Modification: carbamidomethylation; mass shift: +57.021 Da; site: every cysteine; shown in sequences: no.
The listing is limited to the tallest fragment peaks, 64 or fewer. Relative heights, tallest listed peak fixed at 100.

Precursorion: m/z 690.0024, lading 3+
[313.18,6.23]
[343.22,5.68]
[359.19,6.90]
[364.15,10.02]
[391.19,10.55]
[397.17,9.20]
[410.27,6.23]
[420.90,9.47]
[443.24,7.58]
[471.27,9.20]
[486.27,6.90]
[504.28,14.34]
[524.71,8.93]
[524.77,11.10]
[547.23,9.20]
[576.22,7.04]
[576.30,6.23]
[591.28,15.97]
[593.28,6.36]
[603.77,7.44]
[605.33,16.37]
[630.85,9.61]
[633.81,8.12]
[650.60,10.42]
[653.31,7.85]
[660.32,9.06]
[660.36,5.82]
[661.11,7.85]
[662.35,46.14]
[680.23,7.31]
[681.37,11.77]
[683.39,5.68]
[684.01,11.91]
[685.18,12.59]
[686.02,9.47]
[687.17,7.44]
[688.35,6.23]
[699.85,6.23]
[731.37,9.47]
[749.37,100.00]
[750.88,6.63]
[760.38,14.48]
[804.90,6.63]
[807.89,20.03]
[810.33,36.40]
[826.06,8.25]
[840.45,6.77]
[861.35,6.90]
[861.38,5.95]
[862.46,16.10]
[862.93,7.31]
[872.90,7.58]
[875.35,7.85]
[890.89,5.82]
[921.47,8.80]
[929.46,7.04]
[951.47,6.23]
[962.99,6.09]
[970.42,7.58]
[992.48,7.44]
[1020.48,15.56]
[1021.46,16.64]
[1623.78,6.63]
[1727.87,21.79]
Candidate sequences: {"DEGHEELPIWISGTITDR": "90%"}
Chemical formula: C90H138N24O32 | Theoretical neutral mass: 2066.9909 Da | Error: -2.7 ppm | Share of listed intensity explained: 43% | Cleavages seen: 8 of 17 | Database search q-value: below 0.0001 | Source protein: Methionine synthase (CCNA_02222, A0A0H3CBH9) | Location: 208-225 | Species: Caulobacter vibrioides | Neutral mass: 2066.985 Da | Stretches of unproven order: D1-L7, P8-I9, T16-R18
Fragment annotation: 359.19 internal-ISGT | 391.19 y3 | 486.27 y4-H2O | 504.28 y4 | 524.77 y9++ | 603.77 b10++ | 605.33 y5 | 660.32 b11++ | 662.35 y6 | 684.01 precursor-H2O+++ | 731.37 y7-H2O | 749.37 y7 | 810.33 b7 | 862.46 y8 | 1020.48 b9

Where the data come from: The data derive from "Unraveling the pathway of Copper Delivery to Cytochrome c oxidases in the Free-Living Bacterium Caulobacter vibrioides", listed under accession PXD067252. The sample originates from Caulobacter vibrioides NA1000. Sample conditions: strain: NA1000; material: whole cells. Proteolysis: trypsin. Instrument | timsTOF Pro.